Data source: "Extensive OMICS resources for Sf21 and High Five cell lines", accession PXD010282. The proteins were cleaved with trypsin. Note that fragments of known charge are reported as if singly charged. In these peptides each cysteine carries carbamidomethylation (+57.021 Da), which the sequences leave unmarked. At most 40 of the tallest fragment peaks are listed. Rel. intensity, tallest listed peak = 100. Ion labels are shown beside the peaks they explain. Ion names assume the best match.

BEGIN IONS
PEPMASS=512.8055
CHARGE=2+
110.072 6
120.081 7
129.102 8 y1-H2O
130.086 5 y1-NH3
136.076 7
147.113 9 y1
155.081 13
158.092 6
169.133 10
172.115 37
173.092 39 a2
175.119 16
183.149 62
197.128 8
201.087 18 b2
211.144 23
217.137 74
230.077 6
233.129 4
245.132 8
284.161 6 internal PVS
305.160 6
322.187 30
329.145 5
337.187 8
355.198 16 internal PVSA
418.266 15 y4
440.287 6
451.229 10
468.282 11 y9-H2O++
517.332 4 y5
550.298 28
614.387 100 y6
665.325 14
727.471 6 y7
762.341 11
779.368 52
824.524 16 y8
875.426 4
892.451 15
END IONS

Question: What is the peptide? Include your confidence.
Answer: AEPLPVSALK
Estimated probability: 99%

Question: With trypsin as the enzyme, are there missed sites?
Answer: No site was missed.

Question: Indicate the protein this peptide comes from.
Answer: DNA/RNA-binding protein KIN17 (LOC118278526, A0A2H1VG81, Spodoptera frugiperda), residues 219 to 228.

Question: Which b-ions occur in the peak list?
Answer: b2.

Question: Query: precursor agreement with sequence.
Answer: Error in ppm: 0.0 (calculated m/z 512.8055).